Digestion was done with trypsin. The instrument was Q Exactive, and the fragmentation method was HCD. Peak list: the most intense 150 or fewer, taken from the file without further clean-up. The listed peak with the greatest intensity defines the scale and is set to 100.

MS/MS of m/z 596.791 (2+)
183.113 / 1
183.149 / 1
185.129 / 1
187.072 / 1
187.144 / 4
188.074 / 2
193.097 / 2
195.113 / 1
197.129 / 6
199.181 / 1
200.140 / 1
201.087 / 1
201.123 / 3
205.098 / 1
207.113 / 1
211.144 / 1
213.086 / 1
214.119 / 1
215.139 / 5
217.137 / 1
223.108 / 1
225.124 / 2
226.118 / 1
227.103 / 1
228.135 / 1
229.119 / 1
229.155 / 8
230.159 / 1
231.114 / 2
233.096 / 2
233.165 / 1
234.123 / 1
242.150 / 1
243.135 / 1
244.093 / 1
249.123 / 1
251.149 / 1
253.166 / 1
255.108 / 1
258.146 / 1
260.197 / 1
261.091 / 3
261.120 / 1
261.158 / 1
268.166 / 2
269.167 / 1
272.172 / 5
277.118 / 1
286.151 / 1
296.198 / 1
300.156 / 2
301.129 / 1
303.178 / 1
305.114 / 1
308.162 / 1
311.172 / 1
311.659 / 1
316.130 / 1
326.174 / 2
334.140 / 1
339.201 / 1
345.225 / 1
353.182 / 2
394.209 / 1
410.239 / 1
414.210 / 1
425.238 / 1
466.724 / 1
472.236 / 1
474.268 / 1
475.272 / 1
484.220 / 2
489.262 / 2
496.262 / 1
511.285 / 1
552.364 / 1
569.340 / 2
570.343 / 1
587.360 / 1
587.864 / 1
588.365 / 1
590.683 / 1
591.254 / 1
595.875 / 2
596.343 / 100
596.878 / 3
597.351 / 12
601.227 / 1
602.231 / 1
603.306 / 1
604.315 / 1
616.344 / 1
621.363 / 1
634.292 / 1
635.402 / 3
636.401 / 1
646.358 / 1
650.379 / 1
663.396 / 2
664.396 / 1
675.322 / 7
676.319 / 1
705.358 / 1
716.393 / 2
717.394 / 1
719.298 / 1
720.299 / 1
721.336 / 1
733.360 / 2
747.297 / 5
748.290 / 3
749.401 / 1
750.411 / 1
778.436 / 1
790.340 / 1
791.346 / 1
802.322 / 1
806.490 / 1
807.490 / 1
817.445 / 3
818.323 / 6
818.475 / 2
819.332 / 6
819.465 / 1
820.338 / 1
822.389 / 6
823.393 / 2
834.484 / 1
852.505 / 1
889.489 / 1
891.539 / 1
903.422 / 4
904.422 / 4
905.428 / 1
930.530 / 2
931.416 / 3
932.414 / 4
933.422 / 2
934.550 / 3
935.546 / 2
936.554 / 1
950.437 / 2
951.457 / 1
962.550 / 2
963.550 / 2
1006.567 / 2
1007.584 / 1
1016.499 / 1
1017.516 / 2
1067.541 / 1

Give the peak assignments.
215.14 [a2], 225.12 [b2-18], 243.14 [b2], 286.15 [y2-17], 303.18 [y2], 353.18 [b3-18], 466.72 [y7-18^2], 472.24 [y3-17], 489.26 [y3], 675.32 [y5], 676.32 [y5 iso1], 822.39 [y6], 823.39 [y6 iso1], 950.44 [y7]

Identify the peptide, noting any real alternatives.
ELQFGEWQR (very strong, 99%)

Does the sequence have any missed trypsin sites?
Count: 0.

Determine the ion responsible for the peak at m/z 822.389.
m/z 822.389 represents y6, namely the last 6 residues (FGEWQR), charge 1+.

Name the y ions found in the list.
y2, y3, y5, y6 and y7.